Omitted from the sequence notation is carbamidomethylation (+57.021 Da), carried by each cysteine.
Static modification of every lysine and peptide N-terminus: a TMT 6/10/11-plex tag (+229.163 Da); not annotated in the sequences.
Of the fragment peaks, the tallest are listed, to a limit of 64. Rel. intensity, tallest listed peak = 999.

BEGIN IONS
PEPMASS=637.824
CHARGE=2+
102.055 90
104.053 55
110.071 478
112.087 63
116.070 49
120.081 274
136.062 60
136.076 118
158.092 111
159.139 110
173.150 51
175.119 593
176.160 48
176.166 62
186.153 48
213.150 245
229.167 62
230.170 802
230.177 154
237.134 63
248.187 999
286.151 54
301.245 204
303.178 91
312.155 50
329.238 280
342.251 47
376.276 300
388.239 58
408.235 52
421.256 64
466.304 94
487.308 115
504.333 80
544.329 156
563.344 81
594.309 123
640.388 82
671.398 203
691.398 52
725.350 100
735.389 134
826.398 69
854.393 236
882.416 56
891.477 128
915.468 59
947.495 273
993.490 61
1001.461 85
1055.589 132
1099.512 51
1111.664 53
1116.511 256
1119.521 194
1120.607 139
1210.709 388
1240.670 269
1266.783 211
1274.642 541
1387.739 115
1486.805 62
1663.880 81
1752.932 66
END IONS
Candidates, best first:
#1 YSNMEFVR	very high, 98%
Mods: only the fixed ones; Formula: C54[13C]4H88N13[15N]O16S; Calculated monoisotopic mass: 1273.6328 Da; Matched intensity: 32%; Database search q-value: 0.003; Protein: Uncharacterized protein KIAA0930 (KIAA0930, Q6ICG6); Location: 237-244; Measured neutral mass: 1273.633 Da; Order not fixed by the main ion series: S2-N3
Annotation:
175.119 → y1
421.256 → y3
882.416 → y7
594.309 → b3
725.350 → b4
854.393 → b5
1001.461 → b6
158.092 → y1-NH3
826.398 → a5
1274.642 → parent
102.055 → Imm-E
104.053 → Imm-M
112.087 → Imm-R-NH3
120.081 → Imm-F
136.076 → Imm-Y
230.170 → whole tag

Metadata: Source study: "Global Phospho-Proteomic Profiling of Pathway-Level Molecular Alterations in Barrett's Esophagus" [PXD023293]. Derived from Homo sapiens. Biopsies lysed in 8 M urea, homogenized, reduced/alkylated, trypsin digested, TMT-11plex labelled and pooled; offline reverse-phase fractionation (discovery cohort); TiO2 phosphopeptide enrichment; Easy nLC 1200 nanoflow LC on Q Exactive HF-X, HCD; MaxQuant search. Experimental condition: material: esophageal biopsy; multiplexed: Barrett's esophagus, paired adjacent normal and non-Barrett's control biopsies. Protease: trypsin. What were the spectra measured on? Q Exactive HF-X. Where isotope peaks gave a fragment's charge, it was converted to its singly charged m/z.